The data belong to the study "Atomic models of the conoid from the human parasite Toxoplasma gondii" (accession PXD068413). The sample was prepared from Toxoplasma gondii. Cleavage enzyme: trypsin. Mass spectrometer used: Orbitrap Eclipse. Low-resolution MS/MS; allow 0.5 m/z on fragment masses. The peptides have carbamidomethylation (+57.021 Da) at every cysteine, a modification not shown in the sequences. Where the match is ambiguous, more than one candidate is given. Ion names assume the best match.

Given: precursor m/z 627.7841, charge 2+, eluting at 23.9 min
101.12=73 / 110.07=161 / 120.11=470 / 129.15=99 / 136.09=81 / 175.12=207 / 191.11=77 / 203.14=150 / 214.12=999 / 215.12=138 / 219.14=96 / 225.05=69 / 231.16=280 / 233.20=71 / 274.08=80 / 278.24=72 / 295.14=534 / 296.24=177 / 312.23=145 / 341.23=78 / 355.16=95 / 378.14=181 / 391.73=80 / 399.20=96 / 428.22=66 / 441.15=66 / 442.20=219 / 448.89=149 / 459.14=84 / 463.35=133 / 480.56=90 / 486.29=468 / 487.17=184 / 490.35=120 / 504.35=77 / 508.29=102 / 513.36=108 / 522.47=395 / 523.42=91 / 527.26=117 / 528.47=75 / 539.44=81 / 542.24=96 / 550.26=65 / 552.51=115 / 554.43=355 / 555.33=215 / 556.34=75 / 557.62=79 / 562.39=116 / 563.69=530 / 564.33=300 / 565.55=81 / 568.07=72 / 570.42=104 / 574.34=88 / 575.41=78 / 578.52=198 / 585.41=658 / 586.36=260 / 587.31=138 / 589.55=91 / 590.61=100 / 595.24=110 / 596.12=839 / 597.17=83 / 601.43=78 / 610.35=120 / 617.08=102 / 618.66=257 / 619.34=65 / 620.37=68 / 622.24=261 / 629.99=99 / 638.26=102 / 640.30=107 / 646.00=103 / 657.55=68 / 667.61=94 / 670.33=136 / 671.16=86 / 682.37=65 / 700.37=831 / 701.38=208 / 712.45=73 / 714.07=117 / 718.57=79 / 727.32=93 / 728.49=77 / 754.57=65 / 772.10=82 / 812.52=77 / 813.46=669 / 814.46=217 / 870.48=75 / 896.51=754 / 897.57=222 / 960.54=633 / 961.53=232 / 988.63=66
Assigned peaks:
- 175.12: y1 +R
- 312.23: y2 +H
- 399.20: y3 +S
- 486.29: y4 +S
- 585.41: y5 +V
- 700.37: y6 +D
- 813.46: y7 +L
- 960.54: y8 +M[+15.9949]
- 554.43: y9++ +M[+15.9949]
- 295.14: b2 +FM[+15.9949]
- 442.20: b3 +M[+15.9949]
- 670.33: b5 +LD
- 682.37: y6-H2O
- 527.26: a4
- 110.07: immonium H
- 487.17: y4 isotope
- 586.36: y5 isotope
- 701.38: y6 isotope
- 814.46: y7 isotope
- 961.53: y8 isotope
Assignment: FM[+15.9949]M[+15.9949]LDVSSHR
Match probability: 99%
Modified residues: oxidation on M2 and oxidation on M3
Molecular formula: C52H83N15O17S2
Theoretical neutral mass: 1253.5533 Da
Matched intensity: 35%